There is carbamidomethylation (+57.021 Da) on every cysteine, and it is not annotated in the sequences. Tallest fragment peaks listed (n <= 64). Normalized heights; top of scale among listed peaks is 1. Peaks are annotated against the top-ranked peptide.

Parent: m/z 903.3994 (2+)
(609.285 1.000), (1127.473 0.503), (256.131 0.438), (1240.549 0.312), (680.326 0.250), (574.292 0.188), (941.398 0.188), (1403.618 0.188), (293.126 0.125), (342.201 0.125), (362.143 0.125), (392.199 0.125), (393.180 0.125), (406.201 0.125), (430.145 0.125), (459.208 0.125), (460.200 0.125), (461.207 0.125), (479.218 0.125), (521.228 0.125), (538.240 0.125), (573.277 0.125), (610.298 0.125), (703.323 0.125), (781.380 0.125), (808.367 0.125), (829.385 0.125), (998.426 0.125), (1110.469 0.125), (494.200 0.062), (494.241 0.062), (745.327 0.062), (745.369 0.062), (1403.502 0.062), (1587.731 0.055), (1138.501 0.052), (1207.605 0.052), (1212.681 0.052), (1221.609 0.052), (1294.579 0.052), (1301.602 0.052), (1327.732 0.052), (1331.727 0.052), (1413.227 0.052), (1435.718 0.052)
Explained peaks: 256.131 -> b3-H2O; 479.218 -> internal-SVEY; 609.285 -> y5; 680.326 -> y6; 781.380 -> y7; 808.367 -> b7; 941.398 -> y8; 998.426 -> y9; 1127.473 -> y10; 1240.549 -> y11; 1294.579 -> b12; 1403.618 -> y12
First choice: SSVEYLEGCTAPSYDK (0.99)
Modifications: only the fixed ones | Theoretical neutral mass: 1804.7825 Da | Backbone bonds with an ion: 9 of 15 | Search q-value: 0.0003 | Source protein: UPF0051 protein ABCI8, chloroplastic (LOC101495431, A0A1S2XUS4) | Residues: 297-312 | Protein's organism: Cicer arietinum

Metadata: The material is from Cicer arietinum. The enzyme used for digestion was trypsin. MS/MS acquired on TripleTOF 6600.